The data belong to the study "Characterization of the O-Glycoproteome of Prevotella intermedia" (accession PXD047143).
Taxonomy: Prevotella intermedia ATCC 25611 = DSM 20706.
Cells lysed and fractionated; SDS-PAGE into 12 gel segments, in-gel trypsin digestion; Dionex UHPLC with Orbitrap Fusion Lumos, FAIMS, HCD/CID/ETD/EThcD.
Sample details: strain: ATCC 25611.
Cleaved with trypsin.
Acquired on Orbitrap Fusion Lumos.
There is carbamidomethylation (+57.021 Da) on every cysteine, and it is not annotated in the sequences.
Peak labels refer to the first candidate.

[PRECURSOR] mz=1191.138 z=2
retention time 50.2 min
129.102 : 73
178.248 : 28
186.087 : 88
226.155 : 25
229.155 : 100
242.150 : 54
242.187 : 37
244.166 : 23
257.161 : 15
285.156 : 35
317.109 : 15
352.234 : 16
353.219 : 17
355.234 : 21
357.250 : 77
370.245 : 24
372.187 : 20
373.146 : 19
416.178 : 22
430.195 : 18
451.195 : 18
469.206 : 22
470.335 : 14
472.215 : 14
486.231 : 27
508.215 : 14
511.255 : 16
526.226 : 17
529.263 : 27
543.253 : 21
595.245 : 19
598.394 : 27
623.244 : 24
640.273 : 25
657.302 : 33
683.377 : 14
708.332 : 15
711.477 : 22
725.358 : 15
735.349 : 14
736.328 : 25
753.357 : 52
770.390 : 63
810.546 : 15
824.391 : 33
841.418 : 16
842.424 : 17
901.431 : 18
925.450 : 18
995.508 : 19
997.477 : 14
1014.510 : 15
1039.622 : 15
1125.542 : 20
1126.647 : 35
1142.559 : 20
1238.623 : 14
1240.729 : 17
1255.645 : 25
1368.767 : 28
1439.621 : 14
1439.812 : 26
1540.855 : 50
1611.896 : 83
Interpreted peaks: b2 = 186.087 | int. KP = 226.155 | y2 = 229.155 | int. LQ = 242.150 | int. LK = 242.187 | a3 = 257.161 | b3 = 285.156 | int. SND = 317.109 | int. LQL = 355.234 | y3 = 357.250 | int. QLK = 370.245 | b4 = 372.187 | int. SNGN = 373.146 | int. SNDV = 416.178 | int. ISND = 430.195 | b5-NH3 = 469.206 | y4 = 470.335 | b5 = 486.231 | b6-NH3 = 526.226 | b6 = 543.253 | y5 = 598.394 | b7-NH3 = 640.273 | b7 = 657.302 | y6 = 711.477 | b8-NH3 = 753.357 | y7 = 810.546 | b9-NH3 = 824.391 | b9 = 841.418 | b9 M+1 = 842.424 | y9 = 1039.622 | y10 = 1126.647 | y12 = 1368.767 | y13 = 1439.812 | y14 = 1540.855 | y15 = 1611.896
Best hit: ANVSNGNIATAEISNDVLQLKPL [99%]
PTMs: none | Formula: C102H173N29O36 | Monoisotopic mass: 2380.2598 Da | Observed mass: 2380.261 Da